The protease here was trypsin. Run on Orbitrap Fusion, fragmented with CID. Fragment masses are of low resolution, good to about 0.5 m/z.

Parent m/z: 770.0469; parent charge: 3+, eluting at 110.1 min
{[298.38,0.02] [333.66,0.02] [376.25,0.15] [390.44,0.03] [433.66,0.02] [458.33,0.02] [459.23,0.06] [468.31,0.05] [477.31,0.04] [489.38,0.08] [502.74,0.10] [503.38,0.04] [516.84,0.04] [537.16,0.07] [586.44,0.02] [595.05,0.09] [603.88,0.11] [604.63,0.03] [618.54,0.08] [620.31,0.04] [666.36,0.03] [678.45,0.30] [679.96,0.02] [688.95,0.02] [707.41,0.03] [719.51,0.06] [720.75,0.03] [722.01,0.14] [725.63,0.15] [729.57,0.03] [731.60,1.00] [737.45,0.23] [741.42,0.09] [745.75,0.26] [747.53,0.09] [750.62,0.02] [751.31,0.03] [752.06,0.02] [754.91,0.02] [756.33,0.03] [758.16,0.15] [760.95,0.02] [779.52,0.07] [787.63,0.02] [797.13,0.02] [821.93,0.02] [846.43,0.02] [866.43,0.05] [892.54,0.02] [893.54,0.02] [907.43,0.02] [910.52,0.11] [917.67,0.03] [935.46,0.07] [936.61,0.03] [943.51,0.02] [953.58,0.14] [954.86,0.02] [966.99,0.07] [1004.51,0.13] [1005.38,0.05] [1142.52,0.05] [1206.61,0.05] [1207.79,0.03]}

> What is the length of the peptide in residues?
The peptide has 16 residues.

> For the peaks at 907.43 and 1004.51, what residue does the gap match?
The spacing of 97.08 matches proline (P), whose residue mass is 97.05.

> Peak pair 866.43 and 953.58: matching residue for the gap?
The peaks are 87.15 apart, matching serine (S) with residue mass 87.03.

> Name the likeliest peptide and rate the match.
{"(tmt)-LDHALSSPSS(ph)PC(cam)EEIK(tmt)": 0.90, "(tmt)-LDHALSSPS(ph)SPC(cam)EEIK(tmt)": 0.05}

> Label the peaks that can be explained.
376.25 y1 +K(tmt), 489.38 y2 +I, 618.54 y3 +E, 747.53 y4 +E, 907.43 y5 +C(cam), 1004.51 y6 +P, 502.74 y6^2, 678.45 y9^2 +PSS(ph), 722.01 y10^2 +S, 458.33 b2 +(tmt)-LD, 666.36 b4 +HA, 779.52 b5 +L, 866.43 b6 +S, 953.58 b7 +S, 910.52 b14^2, 966.99 b15^2 +I, 935.46 b7-H2O, 1206.61 b10-H3PO4, 603.88 b10-H3PO4^2, 797.13 b13-H3PO4^2, 737.45 precursor-H3PO4^3, 936.61 b7-H2O isotope, 1005.38 y6 isotope, 1207.79 b10-H3PO4 isotope

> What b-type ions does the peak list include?
b2, b4, b5, b6, b7, b14 and b15.

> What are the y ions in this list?
y1, y2, y3, y4, y5, y6, y9 and y10.